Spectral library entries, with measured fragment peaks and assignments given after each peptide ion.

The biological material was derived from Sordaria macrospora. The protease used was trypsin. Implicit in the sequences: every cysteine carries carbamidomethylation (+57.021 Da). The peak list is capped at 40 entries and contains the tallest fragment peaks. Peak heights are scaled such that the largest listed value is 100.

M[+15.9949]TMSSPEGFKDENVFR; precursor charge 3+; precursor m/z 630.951
[147.113, 7] / [157.097, 15] / [175.119, 9] [y1] / [185.092, 7] [b2-64] / [199.108, 6] [internal PE-28] / [209.140, 6] / [215.085, 6] / [221.095, 16] [a2] / [227.103, 9] [internal PE] / [231.080, 5] [b2-18]
[237.134, 11] / [246.182, 6] / [249.090, 28] [b2] / [284.124, 7] [internal PEG] / [322.187, 6] [y2] / [380.130, 5] [b3] / [454.237, 6] [y7^2+] / [535.299, 8] [y4] / [556.279, 15] [y9^2+] / [575.933, 8]
[611.796, 6] [y10-18^2+] / [664.342, 21] [y5] / [669.328, 100] [y11^2+] / [670.342, 12] / [693.353, 8] / [712.844, 25] [y12^2+] / [756.359, 40] [y13^2+] / [768.404, 18] / [779.369, 46] [y6] / [821.878, 32] [y14^2+]
[872.408, 8] [y15^2+] / [877.394, 17] / [907.461, 27] [y7] / [1052.460, 6] / [1054.543, 10] / [1111.551, 42] [y9] / [1240.595, 15] [y10] / [1337.652, 35] [y11] / [1511.677, 6] / [1682.757, 6]
Confidence: very high

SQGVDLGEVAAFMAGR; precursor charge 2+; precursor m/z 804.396
[120.081, 3] [imm F] / [129.102, 4] / [175.120, 4] [y1] / [181.062, 6] / [197.128, 2] / [199.071, 4] [b2-17] / [201.123, 2] / [216.097, 36] [b2] / [232.141, 4] [y2] / [256.092, 3] [b3-17]
[272.124, 6] [internal GVD] / [273.119, 32] [b3] / [303.178, 7] [y3] / [317.176, 2] / [327.167, 4] / [344.193, 11] [a4] / [355.162, 2] [b4-17] / [372.188, 4] [b4] / [383.154, 4] / [434.165, 3]
[434.221, 9] [y4] / [452.176, 4] / [469.200, 5] [b5-18] / [487.212, 5] [b5] / [496.238, 2] [y10-17^2+] / [501.229, 2] / [555.275, 3] / [572.302, 2] [a6] / [581.287, 14] [y5] / [600.299, 2] [b6]
[652.323, 18] [y6] / [723.360, 35] [y7] / [786.365, 2] [b8] / [822.428, 30] [y8] / [951.469, 18] [y9] / [1008.493, 100] [y10] / [1121.577, 37] [y11] / [1236.607, 70] [y12] / [1335.669, 6] [y13] / [1392.692, 41] [y14]
Confidence: very high

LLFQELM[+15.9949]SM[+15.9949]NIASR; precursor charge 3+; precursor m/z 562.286
[120.081, 69] [imm F] / [129.102, 11] / [130.066, 8] / [136.076, 16] / [165.102, 20] / [175.119, 21] [y1] / [199.181, 100] [a2] / [213.160, 9] / [227.175, 49] [b2] / [233.165, 15] [internal LF-28]
[259.109, 9] / [261.159, 35] [internal LF] / [262.152, 18] [y2] / [276.134, 37] [internal FQ] / [301.812, 18] / [333.188, 89] [y3] / [360.228, 26] / [372.160, 8] / [405.178, 18] [internal FQE] / [446.274, 29] [y4]
[515.209, 11] / [518.259, 15] [internal LFQE] / [543.291, 8] [y5-17] / [560.314, 62] [y5] / [631.346, 14] [b5] / [643.352, 8] [y6-64] / [707.355, 15] [y6] / [712.368, 8] / [730.384, 39] [y7-64] / [744.430, 9] [b6]
[794.381, 52] [y7] / [813.425, 11] / [877.417, 24] [y8-64] / [941.418, 15] [y8] / [990.505, 12] [y9-64] / [1054.515, 12] [y9] / [1055.539, 12] / [1119.552, 22] [y10-64] / [1183.546, 14] [y10] / [1229.599, 13]
Confidence: very high

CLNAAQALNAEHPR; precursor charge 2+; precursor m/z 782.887
[129.102, 6] / [133.043, 20] [a1] / [175.119, 10] [y1] / [186.087, 10] [internal NA] / [187.144, 16] / [215.139, 6] / [246.127, 71] [a2] / [257.124, 6] [internal NAA] / [260.197, 9] / [272.171, 50] [y2]
[274.122, 35] [b2] / [388.164, 47] [b3] / [409.230, 30] [y3] / [442.176, 7] [b4-17] / [459.201, 32] [b4] / [485.218, 11] / [486.293, 19] / [513.212, 10] [b5-17] / [530.237, 14] [b5] / [538.275, 10] [y4]
[609.310, 16] [y5] / [646.326, 7] [y12^2+] / [658.298, 6] [b6] / [723.353, 44] [y6] / [729.333, 8] [b7] / [774.365, 7] [p-17^2+] / [836.437, 52] [y7] / [907.473, 98] [y8] / [1018.509, 16] [y9-17] / [1035.531, 100] [y9]
[1079.457, 28] / [1089.535, 8] [y10-17] / [1106.569, 93] [y10] / [1177.606, 36] [y11] / [1274.611, 9] [y12-17] / [1291.649, 57] [y12] / [1293.586, 9] / [1305.529, 11] / [1350.598, 10] / [1415.705, 11]
Confidence: very high